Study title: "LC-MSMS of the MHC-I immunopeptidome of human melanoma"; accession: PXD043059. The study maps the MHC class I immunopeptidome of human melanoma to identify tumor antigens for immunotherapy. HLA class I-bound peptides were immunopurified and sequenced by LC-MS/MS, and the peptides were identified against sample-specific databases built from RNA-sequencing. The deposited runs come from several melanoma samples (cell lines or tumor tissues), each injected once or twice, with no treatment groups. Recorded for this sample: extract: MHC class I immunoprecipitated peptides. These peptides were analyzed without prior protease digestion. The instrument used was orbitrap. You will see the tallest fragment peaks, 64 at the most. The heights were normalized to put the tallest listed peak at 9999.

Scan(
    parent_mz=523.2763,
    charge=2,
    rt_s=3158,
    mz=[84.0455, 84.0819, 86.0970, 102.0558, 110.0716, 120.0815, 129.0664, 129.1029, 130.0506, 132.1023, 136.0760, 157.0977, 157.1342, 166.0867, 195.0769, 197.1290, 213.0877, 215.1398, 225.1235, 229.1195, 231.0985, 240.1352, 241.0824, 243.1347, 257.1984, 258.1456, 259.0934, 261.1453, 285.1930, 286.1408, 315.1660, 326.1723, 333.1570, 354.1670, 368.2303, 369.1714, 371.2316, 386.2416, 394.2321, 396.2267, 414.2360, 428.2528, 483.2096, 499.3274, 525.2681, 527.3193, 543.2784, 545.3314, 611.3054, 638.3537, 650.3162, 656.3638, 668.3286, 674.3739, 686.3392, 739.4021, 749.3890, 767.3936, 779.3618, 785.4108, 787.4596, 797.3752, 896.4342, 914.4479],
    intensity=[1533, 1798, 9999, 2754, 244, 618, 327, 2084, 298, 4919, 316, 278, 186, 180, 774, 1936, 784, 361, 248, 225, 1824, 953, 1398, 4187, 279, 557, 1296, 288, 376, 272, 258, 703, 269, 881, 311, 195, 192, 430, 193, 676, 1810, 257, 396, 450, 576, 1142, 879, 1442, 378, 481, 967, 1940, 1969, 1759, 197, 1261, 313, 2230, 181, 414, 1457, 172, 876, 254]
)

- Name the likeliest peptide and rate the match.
  EEIEKGVEI, 0.99

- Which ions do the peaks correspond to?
  imm. E-H2O = 84.0455; imm. K-NH3 = 84.0819; imm. L/I = 86.0970; a1 = 102.0558; internal GV-CO = 129.1029; y1 = 132.1023; internal GV = 157.0977; internal VE = 229.1195; a2 = 231.0985; internal EK-H2O = 240.1352; b2-H2O = 241.0824; y2-H2O = 243.1347; internal EK = 258.1456; b2 = 259.0934; y2 = 261.1453; internal KGV = 285.1930; internal GVE = 286.1408; internal EKG = 315.1660; b3-H2O = 354.1670; internal IEK = 371.2316; y7++ = 394.2321; internal EKGV = 414.2360; internal IEKG = 428.2528; b4-H2O = 483.2096; y5-H2O = 527.3193; y5 = 545.3314; b5-H2O = 611.3054; y6-H2O = 656.3638; b6-H2O = 668.3286; y6 = 674.3739; b6 = 686.3392; b7-H2O = 767.3936; b7 = 785.4108; y7 = 787.4596; b8-H2O = 896.4342; b8 = 914.4479

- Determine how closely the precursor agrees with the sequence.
  With a calculated m/z of 523.2742, the error comes to +4.0 ppm.

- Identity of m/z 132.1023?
  Peak at m/z 132.1023, assigned y1: the last residue (I), charge 1+.

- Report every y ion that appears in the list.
  y1, y2, y5, y6 and y7.

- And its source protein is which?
  Phosphopantothenate--cysteine ligase (PPCS, Q9HAB8), residues 283 to 291.